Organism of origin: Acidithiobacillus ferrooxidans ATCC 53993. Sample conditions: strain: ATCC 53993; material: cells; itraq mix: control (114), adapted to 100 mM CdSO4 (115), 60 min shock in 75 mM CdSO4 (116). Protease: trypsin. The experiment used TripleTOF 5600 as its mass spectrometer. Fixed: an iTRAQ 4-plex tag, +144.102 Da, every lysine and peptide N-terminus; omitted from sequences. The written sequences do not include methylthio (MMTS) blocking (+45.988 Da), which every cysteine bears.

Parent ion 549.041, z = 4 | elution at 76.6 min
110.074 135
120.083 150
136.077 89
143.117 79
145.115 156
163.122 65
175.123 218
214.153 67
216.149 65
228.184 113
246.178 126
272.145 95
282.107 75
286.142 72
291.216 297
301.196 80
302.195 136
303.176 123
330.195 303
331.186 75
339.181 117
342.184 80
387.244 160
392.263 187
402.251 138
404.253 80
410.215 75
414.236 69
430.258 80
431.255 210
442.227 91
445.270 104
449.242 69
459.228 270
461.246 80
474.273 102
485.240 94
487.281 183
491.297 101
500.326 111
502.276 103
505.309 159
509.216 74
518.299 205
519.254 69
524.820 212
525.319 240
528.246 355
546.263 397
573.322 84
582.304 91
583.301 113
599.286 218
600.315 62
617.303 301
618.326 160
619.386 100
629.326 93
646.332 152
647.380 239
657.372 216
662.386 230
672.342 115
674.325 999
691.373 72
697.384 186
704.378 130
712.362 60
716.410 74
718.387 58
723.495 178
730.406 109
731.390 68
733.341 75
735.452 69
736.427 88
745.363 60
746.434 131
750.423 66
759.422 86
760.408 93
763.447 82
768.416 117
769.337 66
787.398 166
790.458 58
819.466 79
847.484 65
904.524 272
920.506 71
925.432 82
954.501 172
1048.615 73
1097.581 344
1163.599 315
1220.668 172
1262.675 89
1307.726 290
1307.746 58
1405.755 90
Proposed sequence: GQESAGIVSGDGGKLFVQR, very strong, 99%
Modifications: only the fixed ones; Molecular formula: C89[13C]6H157N27[15N]2O30; Share of listed intensity explained: 36%; Precursor neutral mass: 2192.135 Da; Order not shown by the fragments: G1-Q2, G10-D11, G12-K14, L15-F16, Q18-R19
Ion assignments: 120.08 -> imm(F) | 302.20 -> a2 | 303.18 -> y2 | 330.20 -> b2 | 387.24 -> internal-GGK | 402.25 -> y3 | 459.23 -> b3 | 500.33 -> internal-GGKL | 502.28 -> internal-DGGK | 524.82 -> y8 2+ | 525.32 -> y8 2+ isotope | 528.25 -> b4-H2O | 546.26 -> b4 | 573.32 -> y9-H2O 2+ | 599.29 -> b5-H2O | 617.30 -> b5 | 662.39 -> y5 | 674.33 -> b6 | 787.40 -> b7 | 1220.67 -> y10 | 1307.73 -> y11